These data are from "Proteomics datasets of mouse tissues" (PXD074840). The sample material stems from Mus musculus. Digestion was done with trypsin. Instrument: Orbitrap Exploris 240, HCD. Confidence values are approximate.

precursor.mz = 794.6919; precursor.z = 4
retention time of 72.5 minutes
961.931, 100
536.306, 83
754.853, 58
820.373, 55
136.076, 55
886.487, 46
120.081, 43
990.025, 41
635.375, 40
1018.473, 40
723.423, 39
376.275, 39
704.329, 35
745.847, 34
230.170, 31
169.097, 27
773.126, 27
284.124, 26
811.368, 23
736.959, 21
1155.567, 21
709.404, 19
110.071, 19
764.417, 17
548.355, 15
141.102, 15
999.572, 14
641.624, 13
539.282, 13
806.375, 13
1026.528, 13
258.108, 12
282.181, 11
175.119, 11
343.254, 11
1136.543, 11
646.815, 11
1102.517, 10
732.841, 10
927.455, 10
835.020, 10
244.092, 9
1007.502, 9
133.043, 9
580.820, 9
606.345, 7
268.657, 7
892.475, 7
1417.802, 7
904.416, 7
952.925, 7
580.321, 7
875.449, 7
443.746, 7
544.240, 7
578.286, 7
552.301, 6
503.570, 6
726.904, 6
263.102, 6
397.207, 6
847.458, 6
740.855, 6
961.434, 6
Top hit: [TMT6plex]-LPPGEYIVVPSTFEPNK[TMT6plex]EGDFLLR (90%)
Chemical formula: C143[13C]8H233N31[15N]2O41; Matched intensity: 29%; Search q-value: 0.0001; Taxon: Mus musculus; Order not shown by the fragments: P2-E5, P10-T12, F13-E14, P15-D20, F21-L23
Explained peaks: 175.119 [y1 +R]; 548.355 [y4 +FLL]; 1417.802 [y10]; 709.404 [y10^2]; 847.458 [y12^2 +FE]; 990.025 [y15^2 +PST]; 343.254 [b1 +[TMT6plex]-L]; 723.423 [b5]; 886.487 [b6 +Y]; 999.572 [b7 +I]; 284.124 [internal PGE]; 544.240 [internal PPGEY]; 120.081 [F immonium]; 136.076 [Y immonium]; 230.170 [intact tag]
Probable second peptide in the scan: [TMT6plex]-AHC[Carbamidomethyl]LSEVEHDTM[Oxidation]PADLPAIAADFVEDQEVC[Carbamidomethyl]K[TMT6plex], 5+, precursor 795.18. Ions: 376.275 [y1]; 536.306 [y2]; 635.375 [y3]; 764.417 [y4]; 892.475 [y5]; 927.455 [b6]; 1007.502 [y6]; 1026.528 [b7]; 1136.543 [y7]; 1155.567 [b8]